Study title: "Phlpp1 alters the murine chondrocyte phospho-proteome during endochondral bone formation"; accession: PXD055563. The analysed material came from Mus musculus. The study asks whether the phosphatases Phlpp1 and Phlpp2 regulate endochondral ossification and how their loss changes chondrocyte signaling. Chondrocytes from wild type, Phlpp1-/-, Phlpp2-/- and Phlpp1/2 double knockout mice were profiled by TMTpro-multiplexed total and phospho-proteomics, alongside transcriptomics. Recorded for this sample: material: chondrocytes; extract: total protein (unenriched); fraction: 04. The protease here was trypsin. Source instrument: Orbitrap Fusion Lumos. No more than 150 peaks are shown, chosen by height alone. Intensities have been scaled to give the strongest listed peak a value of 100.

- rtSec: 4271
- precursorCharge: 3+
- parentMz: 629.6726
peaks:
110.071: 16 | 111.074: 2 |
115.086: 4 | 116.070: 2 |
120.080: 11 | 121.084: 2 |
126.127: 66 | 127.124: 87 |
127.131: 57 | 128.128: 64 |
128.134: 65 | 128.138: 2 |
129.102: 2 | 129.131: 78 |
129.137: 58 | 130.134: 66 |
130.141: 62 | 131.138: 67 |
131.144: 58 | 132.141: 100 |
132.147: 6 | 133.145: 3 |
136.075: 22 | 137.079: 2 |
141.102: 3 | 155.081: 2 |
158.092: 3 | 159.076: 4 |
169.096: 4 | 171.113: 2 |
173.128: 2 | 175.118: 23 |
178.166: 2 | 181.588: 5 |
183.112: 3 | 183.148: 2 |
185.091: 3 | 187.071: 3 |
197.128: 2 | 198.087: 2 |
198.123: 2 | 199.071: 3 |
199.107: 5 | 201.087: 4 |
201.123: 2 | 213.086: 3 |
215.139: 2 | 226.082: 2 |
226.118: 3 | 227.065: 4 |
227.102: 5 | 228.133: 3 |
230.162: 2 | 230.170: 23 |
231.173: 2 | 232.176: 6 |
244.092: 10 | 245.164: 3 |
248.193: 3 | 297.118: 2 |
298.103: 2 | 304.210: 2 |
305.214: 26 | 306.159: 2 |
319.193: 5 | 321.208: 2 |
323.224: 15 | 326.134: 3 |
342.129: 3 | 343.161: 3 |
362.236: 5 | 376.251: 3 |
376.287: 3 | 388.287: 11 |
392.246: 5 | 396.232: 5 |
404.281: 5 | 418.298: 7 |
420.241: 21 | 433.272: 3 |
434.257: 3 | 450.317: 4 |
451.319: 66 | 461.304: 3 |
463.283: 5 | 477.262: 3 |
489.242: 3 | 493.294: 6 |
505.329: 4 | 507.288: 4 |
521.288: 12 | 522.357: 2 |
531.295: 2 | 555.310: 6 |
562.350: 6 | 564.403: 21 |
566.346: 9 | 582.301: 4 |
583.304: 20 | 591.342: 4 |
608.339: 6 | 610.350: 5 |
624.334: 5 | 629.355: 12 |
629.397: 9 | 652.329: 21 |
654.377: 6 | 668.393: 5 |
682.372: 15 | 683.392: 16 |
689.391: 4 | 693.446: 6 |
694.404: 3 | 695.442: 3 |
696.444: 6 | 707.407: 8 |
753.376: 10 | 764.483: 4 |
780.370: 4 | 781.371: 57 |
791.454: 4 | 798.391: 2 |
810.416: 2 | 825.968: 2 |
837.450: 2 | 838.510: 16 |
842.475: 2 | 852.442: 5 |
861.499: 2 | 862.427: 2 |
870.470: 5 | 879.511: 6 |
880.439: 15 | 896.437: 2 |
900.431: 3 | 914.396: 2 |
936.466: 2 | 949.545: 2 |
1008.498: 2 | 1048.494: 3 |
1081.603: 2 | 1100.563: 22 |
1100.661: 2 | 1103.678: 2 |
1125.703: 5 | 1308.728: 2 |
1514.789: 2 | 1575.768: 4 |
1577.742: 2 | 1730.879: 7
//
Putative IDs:
- [TMTpro]-SEMEVQDAELK[TMTpro] (very high, 99%)
Monoisotopic mass: 1885.9952 Da; Precursor error: +0.4 ppm; Matched intensity: 65%; Bond coverage: 10 of 10; Protein match: Proliferation-associated protein 2G4 (Pa2g4, P50580); Position in protein: 345-355; Precursor neutral mass: 1885.996 Da; Residues whose order the peaks leave open: none
Peak assignments: reporter ion = 132.141, reporter ion = 127.124, reporter ion = 129.131, reporter ion = 131.138, y1+ = 451.319, reporter ion = 126.127, reporter ion = 130.134, reporter ion = 128.134, reporter ion = 128.128, reporter ion = 130.141, reporter ion = 131.144, reporter ion = 129.137, b4+ = 781.371, reporter ion = 127.131, tag ion = 305.214, y2+ = 564.403, b3+ = 652.329, b5+ = 880.439, b2+ = 521.288, a4+ = 753.376, y5+ = 879.511, a2+ = 493.294, y3+ = 693.446, reporter ion = 132.147, b1+ = 392.246, a3+ = 624.334, a5+ = 852.442, y4+ = 764.483, reporter ion = 133.145, int VQD = 343.161, b6+ = 1008.498, y5-H2O+ = 861.499, b5-H2O+ = 862.427, reporter ion = 128.138